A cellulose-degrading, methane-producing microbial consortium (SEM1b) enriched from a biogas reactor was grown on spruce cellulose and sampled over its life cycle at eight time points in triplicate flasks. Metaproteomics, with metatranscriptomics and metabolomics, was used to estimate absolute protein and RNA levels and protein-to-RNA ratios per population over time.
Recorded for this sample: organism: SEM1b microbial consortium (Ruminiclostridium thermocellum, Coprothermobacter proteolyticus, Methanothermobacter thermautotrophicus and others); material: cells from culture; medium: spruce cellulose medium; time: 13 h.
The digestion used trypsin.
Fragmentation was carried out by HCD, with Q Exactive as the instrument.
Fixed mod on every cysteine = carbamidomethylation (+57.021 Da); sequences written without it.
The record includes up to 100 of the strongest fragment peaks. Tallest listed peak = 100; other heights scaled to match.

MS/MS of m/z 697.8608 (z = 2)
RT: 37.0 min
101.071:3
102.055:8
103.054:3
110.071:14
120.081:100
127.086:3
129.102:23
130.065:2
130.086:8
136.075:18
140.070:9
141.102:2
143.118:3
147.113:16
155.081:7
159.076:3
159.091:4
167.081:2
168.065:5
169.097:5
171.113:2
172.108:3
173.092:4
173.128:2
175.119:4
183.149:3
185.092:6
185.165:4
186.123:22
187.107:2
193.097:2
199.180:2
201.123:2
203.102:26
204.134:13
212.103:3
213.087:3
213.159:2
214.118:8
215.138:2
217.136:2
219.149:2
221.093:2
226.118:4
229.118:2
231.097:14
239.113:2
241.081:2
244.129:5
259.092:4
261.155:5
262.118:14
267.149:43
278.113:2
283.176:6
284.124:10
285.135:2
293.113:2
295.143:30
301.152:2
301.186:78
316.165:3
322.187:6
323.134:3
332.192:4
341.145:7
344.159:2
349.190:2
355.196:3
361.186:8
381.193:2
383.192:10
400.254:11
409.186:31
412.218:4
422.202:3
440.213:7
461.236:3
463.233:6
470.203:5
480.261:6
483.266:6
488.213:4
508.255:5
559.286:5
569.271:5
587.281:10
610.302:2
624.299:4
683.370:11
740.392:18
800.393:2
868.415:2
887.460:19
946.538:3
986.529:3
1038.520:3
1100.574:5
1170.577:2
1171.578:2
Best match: FFNVFGPGEVPGK (99%)
Molecular formula: C68H95N15O17
Theoretical neutral mass: 1393.7030 Da
Precursor mass error: +2.9 ppm
Share of listed intensity explained: 65%
Bonds covered: 9 of 12
Protein's organism: Methanothermobacter thermautotrophicus
Neutral mass: 1393.707 Da
Fragment annotation:
  147.113 y1
  204.134 y2
  301.186 y3
  400.254 y4
  683.370 y7
  740.392 y8
  887.460 y9
  986.529 y10
  1100.574 y11
  295.143 b2
  409.186 b3
  508.255 b4
  129.102 y1-H2O
  130.086 y1-NH3
  186.123 y2-H2O
  187.107 y2-NH3
  283.176 y3-H2O
  267.149 a2
  381.193 a3
  480.261 a4
  127.086 int GP-CO
  155.081 int GP
  201.123 int EV-CO
  212.103 int GPG
  214.118 int NV
  229.118 int EV
  262.118 int FN
  284.124 int PGE
  341.145 int GPGE
  361.186 int FNV
  383.192 int PGEV
  102.055 immonium E
  120.081 immonium F
Probably mixed in: TEEEFFHTFNALYEANK, 3+, precursor 697.32. Ions: b2 231.097, y2 261.155, y3 332.192, y4 461.236, y5 624.299, y10 1170.577